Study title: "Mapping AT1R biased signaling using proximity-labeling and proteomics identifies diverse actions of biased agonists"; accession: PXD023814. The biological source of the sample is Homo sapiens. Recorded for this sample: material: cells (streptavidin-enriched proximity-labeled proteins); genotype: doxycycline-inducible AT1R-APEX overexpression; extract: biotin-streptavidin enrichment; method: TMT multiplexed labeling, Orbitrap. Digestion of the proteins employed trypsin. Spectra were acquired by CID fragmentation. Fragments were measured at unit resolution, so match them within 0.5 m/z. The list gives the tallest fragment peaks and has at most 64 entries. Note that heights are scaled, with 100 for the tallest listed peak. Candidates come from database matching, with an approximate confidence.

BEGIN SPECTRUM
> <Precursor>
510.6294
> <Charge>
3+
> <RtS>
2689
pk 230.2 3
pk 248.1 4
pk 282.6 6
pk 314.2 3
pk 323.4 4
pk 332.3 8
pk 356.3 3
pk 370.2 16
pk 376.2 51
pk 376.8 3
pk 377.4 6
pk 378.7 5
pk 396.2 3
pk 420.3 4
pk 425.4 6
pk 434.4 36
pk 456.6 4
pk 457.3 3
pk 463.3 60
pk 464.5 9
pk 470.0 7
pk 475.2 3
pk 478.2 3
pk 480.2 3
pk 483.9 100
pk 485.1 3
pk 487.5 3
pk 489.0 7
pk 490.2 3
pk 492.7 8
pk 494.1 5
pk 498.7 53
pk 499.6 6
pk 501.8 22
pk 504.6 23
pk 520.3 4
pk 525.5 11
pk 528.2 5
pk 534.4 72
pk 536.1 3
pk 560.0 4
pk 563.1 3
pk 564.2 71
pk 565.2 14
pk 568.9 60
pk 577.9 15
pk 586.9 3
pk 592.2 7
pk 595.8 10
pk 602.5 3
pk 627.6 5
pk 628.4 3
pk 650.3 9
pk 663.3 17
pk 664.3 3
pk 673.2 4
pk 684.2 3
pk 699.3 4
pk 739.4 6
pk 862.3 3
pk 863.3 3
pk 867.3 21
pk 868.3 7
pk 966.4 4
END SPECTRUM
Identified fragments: y1 = 376.2, y2 = 463.3, y3 = 564.2, y4 = 663.3, y4^2 = 332.3, y5^2 = 396.2, y7^2 = 498.7, b2 = 478.2, b4 = 592.2, b5 = 739.4, b5^2 = 370.2, b6 = 867.3, b6^2 = 434.4, b7 = 966.4, b7^2 = 483.9, b8^2 = 534.4, b9^2 = 577.9, b8-H2O^2 = 525.5, b9-H2O^2 = 568.9, precursor-H2O^3 = 504.6, y3+i = 565.2, y4+i = 664.3, b6+i = 868.3
Leading candidate: (+229.16)-TFGGFQVTSK(+229.16)
Estimated confidence: very strong
Not ruled out: nothing close
Modified residues: a TMT 6/10/11-plex tag on the N-terminus and a TMT 6/10/11-plex tag on K10 | Monoisotopic mass: 1528.8655 Da | Intensity explained: 77% | Bond coverage: 8 of 9 | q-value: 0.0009 | Organism: Homo sapiens | Observed mass: 1528.866 Da | Cleavage: one end was not made by the enzyme